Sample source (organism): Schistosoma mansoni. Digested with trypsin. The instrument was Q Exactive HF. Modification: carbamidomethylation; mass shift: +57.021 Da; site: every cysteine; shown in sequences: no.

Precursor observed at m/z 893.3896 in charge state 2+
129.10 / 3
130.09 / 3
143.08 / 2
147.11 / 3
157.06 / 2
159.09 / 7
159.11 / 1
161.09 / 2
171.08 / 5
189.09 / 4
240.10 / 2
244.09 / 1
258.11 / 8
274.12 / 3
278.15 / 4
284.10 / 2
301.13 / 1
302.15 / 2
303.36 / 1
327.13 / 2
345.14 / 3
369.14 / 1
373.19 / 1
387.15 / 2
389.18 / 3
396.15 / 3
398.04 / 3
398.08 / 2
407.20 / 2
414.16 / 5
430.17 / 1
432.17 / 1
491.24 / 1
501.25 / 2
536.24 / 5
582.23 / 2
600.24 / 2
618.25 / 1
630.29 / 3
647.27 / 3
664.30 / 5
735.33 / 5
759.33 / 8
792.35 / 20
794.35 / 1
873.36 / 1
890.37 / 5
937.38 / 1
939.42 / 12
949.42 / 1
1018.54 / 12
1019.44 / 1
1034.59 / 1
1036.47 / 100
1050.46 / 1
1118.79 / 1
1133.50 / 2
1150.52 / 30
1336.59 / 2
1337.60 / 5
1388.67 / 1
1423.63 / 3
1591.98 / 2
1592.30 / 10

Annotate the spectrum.
m/z 129.10: y1-H2O
m/z 130.09: y1-NH3
m/z 147.11: y1
m/z 159.09: immonium W
m/z 161.09: a2
m/z 171.08: b2-H2O
m/z 189.09: b2
m/z 258.11: b3-H2O
m/z 274.12: SW internal
m/z 278.15: y2
m/z 301.13: WN internal
m/z 302.15: PFG internal
m/z 345.14: b4-H2O
m/z 369.14: QEE-H2O internal
m/z 373.19: PFGA internal
m/z 387.15: QEE internal
m/z 389.18: y3-H2O
m/z 407.20: y3
m/z 432.17: b5-H2O
m/z 501.25: PFGAQ internal
m/z 536.24: y4
m/z 618.25: b6-H2O
m/z 630.29: PFGAQE internal
m/z 647.27: y5-NH3
m/z 664.30: y5
m/z 735.33: y6
m/z 792.35: y7
m/z 939.42: y8
m/z 1019.44: y9-NH3
m/z 1036.47: y9
m/z 1133.50: y10-NH3
m/z 1150.52: y10
m/z 1336.59: y11
m/z 1423.63: y12

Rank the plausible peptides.
STSSSWNPFGAQEEMK
Confidence in the match: 0.99

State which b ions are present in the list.
b2.

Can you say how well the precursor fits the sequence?
Taking 893.3911 as the calculated m/z, the error equals -1.6 ppm.

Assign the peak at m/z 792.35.
m/z 792.35 is assigned as y7, that is, the last 7 residues (GAQEEMK), charge 1+.

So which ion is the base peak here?
m/z 1036.47, ion y9, the last 9 residues (PFGAQEEMK), charge 1+.